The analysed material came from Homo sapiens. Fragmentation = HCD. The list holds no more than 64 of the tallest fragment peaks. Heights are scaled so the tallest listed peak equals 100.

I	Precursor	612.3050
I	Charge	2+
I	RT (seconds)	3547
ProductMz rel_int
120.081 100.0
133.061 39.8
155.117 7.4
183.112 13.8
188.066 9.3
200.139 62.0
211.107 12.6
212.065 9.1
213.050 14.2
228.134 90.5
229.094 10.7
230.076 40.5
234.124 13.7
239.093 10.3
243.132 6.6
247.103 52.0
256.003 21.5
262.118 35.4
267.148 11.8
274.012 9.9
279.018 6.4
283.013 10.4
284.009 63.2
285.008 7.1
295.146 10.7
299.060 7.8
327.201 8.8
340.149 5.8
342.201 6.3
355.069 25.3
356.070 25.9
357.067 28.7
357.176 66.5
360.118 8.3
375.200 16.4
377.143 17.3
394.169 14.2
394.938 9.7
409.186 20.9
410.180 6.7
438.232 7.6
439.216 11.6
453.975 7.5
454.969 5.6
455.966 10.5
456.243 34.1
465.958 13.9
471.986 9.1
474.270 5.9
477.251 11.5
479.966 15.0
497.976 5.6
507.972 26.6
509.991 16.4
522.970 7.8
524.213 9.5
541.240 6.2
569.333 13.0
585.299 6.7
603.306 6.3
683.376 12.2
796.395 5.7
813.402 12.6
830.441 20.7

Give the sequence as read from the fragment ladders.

Precursor neutral mass is 1222.595 Da (m/z 612.3050, charge state 2+).

y series, read from the C-terminus, beginning at water plus a proton (19.018):
y1 133.061: +114.043 = N
y2 247.103: +114.042 = N
y3 394.169: +147.066 = F
y4 541.240: +147.071 = F
Remainder from the last y ion to MH+: 682.36 = an open gap

b ions: N-terminus first, starting mass one proton (1.007):
b2 228.134: +227.127 = tentatively A + R, or L/I + N, or Q + V, order unknown
b3 357.176: +129.042 = E
b4 456.243: +99.067 = V
b5 569.333: +113.090 = L/I
b6 683.376: +114.043 = N
b7 830.441: +147.065 = F
From the last b ion up to MH+ less water: 375.15 = an open gap

Putting the steps together: <gap 227.127>EVLNFFNN. This is not a full sequence. Leu and Ile weigh the same, so both are written L.

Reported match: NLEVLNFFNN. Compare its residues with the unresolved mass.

227.127: NL, 227.127 by calculation
Whole peptide: calculated 1222.598 Da, measured 1222.595.

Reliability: 99%
Identified fragments: 133.06 is y1, 247.10 is y2, 394.17 is y3, 541.24 is y4, 228.13 is b2, 357.18 is b3, 456.24 is b4, 569.33 is b5, 683.38 is b6, 830.44 is b7, 229.09 is y2-H2O, 230.08 is y2-NH3, 377.14 is y3-NH3, 524.21 is y4-NH3, 211.11 is b2-NH3, 340.15 is b3-NH3, 438.23 is b4-H2O, 439.22 is b4-NH3, 200.14 is a2, 603.31 is precursor-H2O++, 234.12 is internal-NF-CO, 243.13 is internal-LE, 262.12 is internal-NF, 267.15 is internal-FF-CO, 295.15 is internal-FF, 327.20 is internal-VLN, 342.20 is internal-LEV, 375.20 is internal-LNF, 409.19 is internal-NFF, 474.27 is internal-VLNF, 120.08 is F immonium